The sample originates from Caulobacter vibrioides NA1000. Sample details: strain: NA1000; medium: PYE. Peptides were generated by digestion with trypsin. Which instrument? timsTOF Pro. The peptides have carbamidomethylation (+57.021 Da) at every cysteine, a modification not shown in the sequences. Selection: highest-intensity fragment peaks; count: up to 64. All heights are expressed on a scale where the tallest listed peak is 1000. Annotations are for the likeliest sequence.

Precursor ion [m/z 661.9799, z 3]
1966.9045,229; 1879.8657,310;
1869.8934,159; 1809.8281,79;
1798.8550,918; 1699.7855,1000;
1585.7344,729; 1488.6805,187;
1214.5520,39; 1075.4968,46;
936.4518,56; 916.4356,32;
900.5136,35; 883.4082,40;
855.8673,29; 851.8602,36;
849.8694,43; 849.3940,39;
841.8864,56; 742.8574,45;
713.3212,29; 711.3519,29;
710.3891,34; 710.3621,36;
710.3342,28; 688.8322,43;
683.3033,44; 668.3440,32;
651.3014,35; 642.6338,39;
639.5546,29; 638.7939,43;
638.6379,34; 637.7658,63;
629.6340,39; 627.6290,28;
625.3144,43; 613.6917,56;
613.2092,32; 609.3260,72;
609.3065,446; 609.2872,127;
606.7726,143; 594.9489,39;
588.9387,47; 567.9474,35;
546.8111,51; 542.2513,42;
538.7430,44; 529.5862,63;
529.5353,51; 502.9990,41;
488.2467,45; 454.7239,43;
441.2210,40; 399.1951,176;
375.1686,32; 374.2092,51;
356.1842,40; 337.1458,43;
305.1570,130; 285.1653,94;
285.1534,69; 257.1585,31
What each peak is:
mz,ion
441.22,y3
609.31,y5
305.16,y5^2
710.36,y6
1075.50,y9
606.77,y10^2
1488.68,y12
1585.73,y13
1699.79,y14
1798.86,y15
1869.89,y16
285.15,b3
399.20,b4
841.89,y14-NH3^2
257.16,a3
374.21,PYL internal
375.17,NPY internal
488.25,NPYL internal
713.32,PYLHSD internal
Assignment: NAVNPYLHSDYTPAHRE (prob. 99%)
PTMs: none; Formula: C87H126N26O28; Monoisotopic mass: 1982.9235 Da; Precursor mass error: -2.8 ppm; Share of listed intensity explained: 63%; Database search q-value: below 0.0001; Protein: Signal peptide peptidase A (sppA, A0A0H3C8B4); Location: 190-206; Organism: Caulobacter vibrioides; Specificity: one end was not made by the enzyme; Order not fixed by the main ion series: Y6-L7, S9-Y11, P13-A14, H15-E17